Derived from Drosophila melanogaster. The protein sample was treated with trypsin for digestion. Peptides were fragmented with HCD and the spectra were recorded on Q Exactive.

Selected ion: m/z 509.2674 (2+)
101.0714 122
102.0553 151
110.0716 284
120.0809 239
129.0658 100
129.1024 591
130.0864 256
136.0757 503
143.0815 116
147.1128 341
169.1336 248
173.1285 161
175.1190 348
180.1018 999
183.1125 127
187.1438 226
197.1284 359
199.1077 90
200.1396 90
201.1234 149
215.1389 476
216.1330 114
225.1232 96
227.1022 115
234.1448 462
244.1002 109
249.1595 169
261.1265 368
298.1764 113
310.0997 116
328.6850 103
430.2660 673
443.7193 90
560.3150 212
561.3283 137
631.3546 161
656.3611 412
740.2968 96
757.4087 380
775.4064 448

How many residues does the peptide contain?
9 residues long.

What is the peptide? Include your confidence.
{"LM(ox)TPEPVSK": "99%"}

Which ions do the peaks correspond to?
102.0553 [imm E] | 129.1024 [y1-H2O] | 130.0864 [y1-NH3] | 147.1128 [y1] | 197.1284 [b2-CH4SO] | 216.1330 [y2-H2O] | 234.1448 [y2] | 261.1265 [b2] | 298.1764 [b3-CH4SO] | 328.6850 [y6++] | 430.2660 [y4] | 443.7193 [y8-H2O++] | 656.3611 [y6] | 757.4087 [y7]

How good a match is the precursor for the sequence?
The error is -1.0 ppm relative to the theoretical m/z of 509.2679.

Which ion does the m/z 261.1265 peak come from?
The peak at m/z 261.1265 comes from b2, that is, the first 2 residues (LM), charge 1+.